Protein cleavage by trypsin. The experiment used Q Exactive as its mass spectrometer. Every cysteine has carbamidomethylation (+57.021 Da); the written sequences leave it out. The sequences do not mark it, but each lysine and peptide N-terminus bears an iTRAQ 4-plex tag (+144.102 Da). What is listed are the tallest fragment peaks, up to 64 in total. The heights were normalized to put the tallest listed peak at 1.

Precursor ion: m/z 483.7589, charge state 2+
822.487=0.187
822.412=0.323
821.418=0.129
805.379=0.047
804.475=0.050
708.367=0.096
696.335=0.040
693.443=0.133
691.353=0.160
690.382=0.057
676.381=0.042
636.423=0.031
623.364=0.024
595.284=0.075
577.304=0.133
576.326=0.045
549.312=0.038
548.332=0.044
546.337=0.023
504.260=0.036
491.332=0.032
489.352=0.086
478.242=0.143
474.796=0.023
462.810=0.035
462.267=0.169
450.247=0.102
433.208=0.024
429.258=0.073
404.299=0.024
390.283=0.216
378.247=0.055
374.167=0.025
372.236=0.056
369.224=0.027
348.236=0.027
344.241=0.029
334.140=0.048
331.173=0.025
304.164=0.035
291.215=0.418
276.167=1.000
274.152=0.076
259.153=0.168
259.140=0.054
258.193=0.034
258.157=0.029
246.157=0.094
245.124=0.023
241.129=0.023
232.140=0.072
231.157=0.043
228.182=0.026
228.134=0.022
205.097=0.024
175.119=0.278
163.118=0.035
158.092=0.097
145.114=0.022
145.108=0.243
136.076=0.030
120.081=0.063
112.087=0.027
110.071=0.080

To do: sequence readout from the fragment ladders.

From precursor m/z 483.7589 and charge 2+, the neutral mass comes to 965.503 Da.

Beginning at water plus a proton (19.018), read the y ions from the C-terminus:
y1 175.119: +156.101 = R
y2 276.167: +101.048 = T
y(n) 595.284: +319.117 = an unread stretch
y(n) 708.367: +113.083 = L/I
The gap from the last y ion to the whole peptide (MH+) is 258.14, which corresponds to N with the terminal +144.10

b ions in order from the N-terminus, measured from a proton (1.007):
b1 259.153: +258.146 = N with the terminal +144.10
b2 372.236: +113.083 = L/I
b3 429.258: +57.022 = G
b4 576.326: +147.068 = F
b5 691.353: +115.027 = D
Delta mass, final b ion to full peptide (MH+ minus water): 257.15 = a gap consistent with R + T

matched_peptide = NLGFDTR; calculated_mass = 965.505 Da. Telling L from I takes more than these masses.

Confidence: confident, 99%
Explained peaks:
- y2, 276.167
- y1, 175.119
- whole tag, 145.108
- b1, 259.153
- b5, 691.353
- y1-NH3, 158.092
- y6, 708.367
- y5, 595.284
- b3, 429.258
- immonium F, 120.081
- b2, 372.236
- y2-NH3, 259.140
- b4, 576.326
- a4, 548.332
- a1, 231.157
- y2-H2O, 258.157
- a2, 344.241
- immonium R-NH3, 112.087
- y3-NH3, 374.167
- int(LGFD), 433.208